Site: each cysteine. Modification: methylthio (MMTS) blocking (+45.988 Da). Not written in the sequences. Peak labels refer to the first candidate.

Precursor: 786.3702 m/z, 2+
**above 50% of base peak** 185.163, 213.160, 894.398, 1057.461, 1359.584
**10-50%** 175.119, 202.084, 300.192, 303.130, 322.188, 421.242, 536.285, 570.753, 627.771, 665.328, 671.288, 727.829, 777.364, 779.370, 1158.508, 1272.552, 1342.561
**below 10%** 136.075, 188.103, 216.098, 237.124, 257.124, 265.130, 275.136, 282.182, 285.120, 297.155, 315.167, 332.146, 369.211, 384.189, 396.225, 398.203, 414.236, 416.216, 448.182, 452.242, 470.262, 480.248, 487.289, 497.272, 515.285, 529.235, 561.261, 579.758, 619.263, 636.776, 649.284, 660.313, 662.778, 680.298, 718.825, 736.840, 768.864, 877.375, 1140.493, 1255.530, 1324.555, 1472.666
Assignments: a2 = 185.163, y11 = 1359.584, y8 = 1057.461, y7 = 894.398, b2 = 213.160, y9 = 1158.508, y6 = 779.370, y10 = 1272.552, y11-H2O^2+ = 671.288, y11-NH3 = 1342.561, internal-SN = 202.084, y2 = 322.188, p-H2O^2+ = 777.364, b3 = 300.192, internal-SNT = 303.130, y4 = 536.285, y12-H2O^2+ = 727.829, y10-H2O^2+ = 627.771, y9-H2O^2+ = 570.753, y5 = 665.328, y1 = 175.119, internal-SNT-H2O = 285.120, y10-NH3 = 1255.530, b5 = 515.285, b5-H2O = 497.272, internal-NT = 216.098, y9-H2O = 1140.493, b4-H2O = 396.225, y12^2+ = 736.840, y12 = 1472.666, internal-LSNT = 416.216, y9^2+ = 579.758, y11^2+ = 680.298, y8^2+ = 529.235, b4 = 414.236, b3-H2O = 282.182, imm Y = 136.075, internal-LSN = 315.167, y7-NH3 = 877.375, y10^2+ = 636.776, internal-NT-CO = 188.103, internal-LSN-H2O = 297.155, a5 = 487.289
Candidate peptides: {"VLSNTYDNEDVFR": 0.99}
Monoisotopic mass: 1570.7264 Da
Mass error: -0.3 ppm
Matched intensity: 91%
Backbone bonds with an ion: 11 of 12
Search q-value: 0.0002
Order not fixed by the main ion series: D10-V11

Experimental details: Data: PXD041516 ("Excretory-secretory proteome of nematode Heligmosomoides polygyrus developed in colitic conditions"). Sample origin: Heligmosomoides polygyrus bakeri. Experimental condition: material: excretory-secretory products; time: L4 stage (6 days post infection). Proteolysis was carried out with trypsin. What were the spectra measured on? LTQ Orbitrap Elite.